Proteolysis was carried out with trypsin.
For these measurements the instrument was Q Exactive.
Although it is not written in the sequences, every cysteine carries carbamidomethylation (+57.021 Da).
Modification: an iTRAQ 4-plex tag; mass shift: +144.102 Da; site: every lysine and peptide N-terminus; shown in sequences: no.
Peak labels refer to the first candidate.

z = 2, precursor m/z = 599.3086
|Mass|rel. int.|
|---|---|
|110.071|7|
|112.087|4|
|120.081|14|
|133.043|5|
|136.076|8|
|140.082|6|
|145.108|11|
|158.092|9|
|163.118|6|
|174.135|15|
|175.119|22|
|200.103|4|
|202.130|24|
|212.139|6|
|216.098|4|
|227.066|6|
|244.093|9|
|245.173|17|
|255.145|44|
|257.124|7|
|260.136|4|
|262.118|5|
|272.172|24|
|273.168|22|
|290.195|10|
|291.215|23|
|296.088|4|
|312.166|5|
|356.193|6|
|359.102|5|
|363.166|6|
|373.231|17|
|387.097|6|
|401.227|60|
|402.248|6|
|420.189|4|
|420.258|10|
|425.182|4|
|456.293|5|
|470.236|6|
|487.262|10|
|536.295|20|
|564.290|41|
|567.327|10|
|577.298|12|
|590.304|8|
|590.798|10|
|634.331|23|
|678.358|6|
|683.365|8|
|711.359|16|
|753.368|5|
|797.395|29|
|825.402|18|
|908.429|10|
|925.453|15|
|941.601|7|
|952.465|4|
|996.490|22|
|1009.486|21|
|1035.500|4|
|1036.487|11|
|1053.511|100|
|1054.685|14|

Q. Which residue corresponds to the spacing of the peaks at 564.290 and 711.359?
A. The residue mass of phenylalanine (F) is 147.068, which matches the gap of 147.069.

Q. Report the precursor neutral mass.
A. With 1.00728 as the proton mass, (m/z − 1.00728) × 2 = 1196.603 Da.

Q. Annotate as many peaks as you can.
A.
y1 +R	175.119
y2 +P	272.172
y4 +NT	487.262
y5 +F	634.331
y6 +Y	797.395
y7 +Q	925.453
y8 +A	996.490
b1 +G	202.130
b2 +A	273.168
b3 +Q	401.227
b4 +Y	564.290
b5 +F	711.359
b6 +N	825.402
y1-NH3	158.092
y2-NH3	255.145
y3-NH3	356.193
y4-NH3	470.236
a1	174.135
a2	245.173
a3	373.231
a4	536.295
a5	683.365
prec-H2O²⁺	590.304
prec-NH3²⁺	590.798
internal AQ	200.103
internal NT	216.098
internal FN	262.118
internal AQY	363.166
internal YFN	425.182
imm(R-NH3)	112.087
imm(F)	120.081
imm(Y)	136.076
tag ion	145.108

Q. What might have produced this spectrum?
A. GAQYFNTPR (0.99)

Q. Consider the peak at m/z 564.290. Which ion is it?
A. m/z 564.290 is due to b4, that is, the first 4 residues (GAQY), charge 1+.

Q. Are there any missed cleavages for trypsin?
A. Zero.

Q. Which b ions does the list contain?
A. b1, b2, b3, b4, b5 and b6.